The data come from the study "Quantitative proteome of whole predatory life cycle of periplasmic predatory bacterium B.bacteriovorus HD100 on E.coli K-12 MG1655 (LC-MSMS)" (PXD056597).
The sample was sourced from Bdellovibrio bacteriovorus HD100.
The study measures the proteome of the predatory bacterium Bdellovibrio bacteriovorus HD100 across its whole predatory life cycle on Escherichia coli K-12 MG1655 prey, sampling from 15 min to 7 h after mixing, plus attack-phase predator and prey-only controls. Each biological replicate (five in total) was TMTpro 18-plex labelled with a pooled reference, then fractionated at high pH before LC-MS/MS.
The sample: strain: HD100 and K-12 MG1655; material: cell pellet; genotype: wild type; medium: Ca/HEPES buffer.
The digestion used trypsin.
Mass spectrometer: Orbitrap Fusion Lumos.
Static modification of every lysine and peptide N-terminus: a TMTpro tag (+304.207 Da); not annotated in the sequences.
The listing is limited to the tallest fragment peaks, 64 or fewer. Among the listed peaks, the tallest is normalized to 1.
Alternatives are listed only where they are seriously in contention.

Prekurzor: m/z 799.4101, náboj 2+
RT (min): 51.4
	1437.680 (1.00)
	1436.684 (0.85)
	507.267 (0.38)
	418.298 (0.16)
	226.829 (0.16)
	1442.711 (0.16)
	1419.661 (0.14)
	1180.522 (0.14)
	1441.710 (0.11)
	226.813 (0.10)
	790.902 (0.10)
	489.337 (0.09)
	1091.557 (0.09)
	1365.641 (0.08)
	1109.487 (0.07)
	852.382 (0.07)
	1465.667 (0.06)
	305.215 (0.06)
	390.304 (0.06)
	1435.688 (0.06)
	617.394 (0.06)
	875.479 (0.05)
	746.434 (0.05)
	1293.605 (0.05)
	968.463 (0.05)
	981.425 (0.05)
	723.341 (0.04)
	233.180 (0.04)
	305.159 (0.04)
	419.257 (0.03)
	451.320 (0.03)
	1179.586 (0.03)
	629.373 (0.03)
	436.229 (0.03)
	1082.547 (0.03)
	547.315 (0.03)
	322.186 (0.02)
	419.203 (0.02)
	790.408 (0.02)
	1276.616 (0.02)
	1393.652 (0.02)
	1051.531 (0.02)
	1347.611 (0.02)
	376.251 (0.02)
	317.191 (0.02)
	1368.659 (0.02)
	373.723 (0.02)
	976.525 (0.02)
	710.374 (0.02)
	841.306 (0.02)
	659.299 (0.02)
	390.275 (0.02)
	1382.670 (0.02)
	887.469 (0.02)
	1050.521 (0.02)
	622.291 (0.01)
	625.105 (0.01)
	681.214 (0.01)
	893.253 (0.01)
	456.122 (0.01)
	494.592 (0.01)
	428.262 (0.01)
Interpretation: LAQEETDANFR [near certain, 99%]
Molecular formula: C62[13C]7H109N17[15N]2O24
Theoretical neutral mass: 1596.8068 Da
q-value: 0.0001
Protein match: Uncharacterized protein (Bd0413, Q6MQP7)
Location: 274-284
Organism: Bdellovibrio bacteriovorus
What each peak is: 305.159 = y2-NH3, 305.215 = cleaved tag, 322.186 = y2, 390.304 = a1, 418.298 = b1, 419.203 = y3-NH3, 436.229 = y3, 489.337 = b2, 507.267 = y4, 617.394 = b3, 622.291 = y5, 723.341 = y6, 746.434 = b4, 790.408 = p-H2O²⁺, 790.902 = p-NH3²⁺, 852.382 = y7, 875.479 = b5, 976.525 = b6, 981.425 = y8, 1091.557 = b7, 1109.487 = y9, 1180.522 = y10
Probably mixed in: NQYEEIAQAAR/2 at m/z 798.92, with 317.191 = y3, 547.315 = b2, 629.373 = y6, 710.374 = b3, 968.463 = b5, 1050.521 = y9